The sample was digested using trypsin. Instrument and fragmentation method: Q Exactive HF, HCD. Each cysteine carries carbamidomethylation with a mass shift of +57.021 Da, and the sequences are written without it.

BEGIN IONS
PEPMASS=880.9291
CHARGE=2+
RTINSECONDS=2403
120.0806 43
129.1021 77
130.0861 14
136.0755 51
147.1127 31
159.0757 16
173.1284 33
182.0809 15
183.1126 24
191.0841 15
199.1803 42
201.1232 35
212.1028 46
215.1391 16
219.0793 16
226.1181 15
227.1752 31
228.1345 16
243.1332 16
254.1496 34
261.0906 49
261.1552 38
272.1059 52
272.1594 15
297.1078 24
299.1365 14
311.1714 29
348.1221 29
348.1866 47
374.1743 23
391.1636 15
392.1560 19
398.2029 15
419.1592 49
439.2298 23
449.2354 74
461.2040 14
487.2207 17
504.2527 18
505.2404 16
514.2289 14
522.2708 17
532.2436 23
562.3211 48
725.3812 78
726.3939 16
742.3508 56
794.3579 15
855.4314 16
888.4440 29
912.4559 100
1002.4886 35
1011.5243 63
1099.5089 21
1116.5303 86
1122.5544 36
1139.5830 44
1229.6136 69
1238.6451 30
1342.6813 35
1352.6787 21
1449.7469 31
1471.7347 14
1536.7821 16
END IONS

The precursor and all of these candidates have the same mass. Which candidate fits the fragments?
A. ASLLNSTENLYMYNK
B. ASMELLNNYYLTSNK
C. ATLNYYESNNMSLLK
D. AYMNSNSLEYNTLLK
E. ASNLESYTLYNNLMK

It's B: ASMELLNNYYLTSNK. Matched fragment ions of the b and y series: 4 for A, 14 for B, 1 for C, 1 for D and 2 for E.

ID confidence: high
Assignments: 1116.5303 is y9 | 725.3812 is y6 | 129.1021 is y1-18 | 449.2354 is y4 | 1229.6136 is y10 | 742.3508 is b7-17 | 272.1059 is b3-18 | 136.0755 is imm Y | 419.1592 is b4 | 261.0906 is int(ME) | 562.3211 is y5 | 348.1866 is y3 | 199.1803 is int(LL-28) | 261.1552 is y2 | 1002.4886 is y8 | 147.1127 is y1 | 227.1752 is int(LL) | 888.4440 is y7 | 348.1221 is int(SME) | 374.1743 is int(MEL) | 532.2436 is b5 | 1099.5089 is y9-17 | 392.1560 is int(NNY) | 159.0757 is b2 | 215.1391 is int(LT) | 243.1332 is int(EL) | 219.0793 is int(SM) | 505.2404 is int(LNNY) | 228.1345 is int(LN) | 391.1636 is a4 | 191.0841 is int(SM-28) | 514.2289 is b5-18 | 461.2040 is int(SMEL) | 1471.7347 is y12 | 130.0861 is y1-17